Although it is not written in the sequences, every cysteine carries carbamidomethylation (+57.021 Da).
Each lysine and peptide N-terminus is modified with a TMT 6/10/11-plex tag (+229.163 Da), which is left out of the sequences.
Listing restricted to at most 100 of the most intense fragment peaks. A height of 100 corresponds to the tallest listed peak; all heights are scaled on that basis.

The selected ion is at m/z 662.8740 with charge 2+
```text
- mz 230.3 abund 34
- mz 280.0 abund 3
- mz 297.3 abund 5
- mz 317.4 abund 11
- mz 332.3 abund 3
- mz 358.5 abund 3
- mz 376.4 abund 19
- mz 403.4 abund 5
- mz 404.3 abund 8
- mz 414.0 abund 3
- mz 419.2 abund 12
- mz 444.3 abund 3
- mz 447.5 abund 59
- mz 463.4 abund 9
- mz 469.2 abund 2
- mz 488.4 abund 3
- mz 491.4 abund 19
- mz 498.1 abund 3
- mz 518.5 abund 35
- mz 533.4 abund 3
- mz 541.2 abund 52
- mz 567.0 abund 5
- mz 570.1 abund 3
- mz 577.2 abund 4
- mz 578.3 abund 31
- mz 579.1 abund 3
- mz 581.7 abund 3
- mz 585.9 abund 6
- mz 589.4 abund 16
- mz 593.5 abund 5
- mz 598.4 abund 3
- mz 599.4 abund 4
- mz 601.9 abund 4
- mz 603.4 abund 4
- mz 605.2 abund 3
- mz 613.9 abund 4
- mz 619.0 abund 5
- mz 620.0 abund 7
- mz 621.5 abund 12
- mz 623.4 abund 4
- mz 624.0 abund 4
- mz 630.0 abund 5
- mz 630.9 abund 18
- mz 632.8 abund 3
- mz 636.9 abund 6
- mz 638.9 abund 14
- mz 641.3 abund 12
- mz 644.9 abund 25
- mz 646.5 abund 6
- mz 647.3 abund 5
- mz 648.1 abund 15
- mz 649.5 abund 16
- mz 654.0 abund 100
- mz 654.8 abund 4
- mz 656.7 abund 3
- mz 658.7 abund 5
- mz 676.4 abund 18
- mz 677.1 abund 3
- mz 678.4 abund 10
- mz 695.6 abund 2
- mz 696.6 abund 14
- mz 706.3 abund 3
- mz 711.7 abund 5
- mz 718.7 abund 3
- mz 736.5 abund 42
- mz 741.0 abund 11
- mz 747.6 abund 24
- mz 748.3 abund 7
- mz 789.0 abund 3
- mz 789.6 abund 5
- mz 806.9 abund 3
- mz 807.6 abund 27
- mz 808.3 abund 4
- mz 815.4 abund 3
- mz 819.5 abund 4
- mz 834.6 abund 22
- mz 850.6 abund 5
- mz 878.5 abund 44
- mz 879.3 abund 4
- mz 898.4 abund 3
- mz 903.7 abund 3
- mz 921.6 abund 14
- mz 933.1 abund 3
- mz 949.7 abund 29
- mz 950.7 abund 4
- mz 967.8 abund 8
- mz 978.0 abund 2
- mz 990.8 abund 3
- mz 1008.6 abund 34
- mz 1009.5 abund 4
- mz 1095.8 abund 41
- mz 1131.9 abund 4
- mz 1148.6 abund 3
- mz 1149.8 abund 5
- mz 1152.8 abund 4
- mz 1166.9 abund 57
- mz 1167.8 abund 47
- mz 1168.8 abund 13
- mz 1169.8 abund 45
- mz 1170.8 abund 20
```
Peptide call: SSSSASAAAK 0.99
Calculated monoisotopic mass: 1323.7400 Da
From protein: Hydroxyacyl-coenzyme A dehydrogenase, mitochondrial (Hadh, Q61425)
Residues: 14-23
Protein's organism: Mus musculus
Precursor neutral mass: 1323.733 Da
What each peak is: 654.0 (prec-H2O^2); 447.5 (y2); 878.5 (b8); 736.5 (b6); 518.5 (y3); 1008.6 (y9); 578.3 (b4); 949.7 (b9); 807.6 (b7); 747.6 (y6); 834.6 (y7); 491.4 (b3); 376.4 (y1 or a2); 676.4 (y5); 649.5 (b5); 589.4 (y4); 921.6 (y8); 621.5 (a5); 317.4 (b1); 463.4 (a3); 404.3 (b2); 789.6 (b7-H2O); 850.6 (a8); 950.7 (b9 isotope); 1009.5 (y9 isotope); 358.5 (y1-H2O); 579.1 (b4 isotope)

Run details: Sample origin: Mus musculus. Recorded for this sample: strain: Diversity Outbred; material: heart; mixed in run: 10 mice of ages 6, 12 and 18 months, both sexes. Proteins were proteolysed with trypsin. Recorded with CID fragmentation (instrument: Orbitrap Fusion). Expect fragment mass errors of up to 0.5 m/z.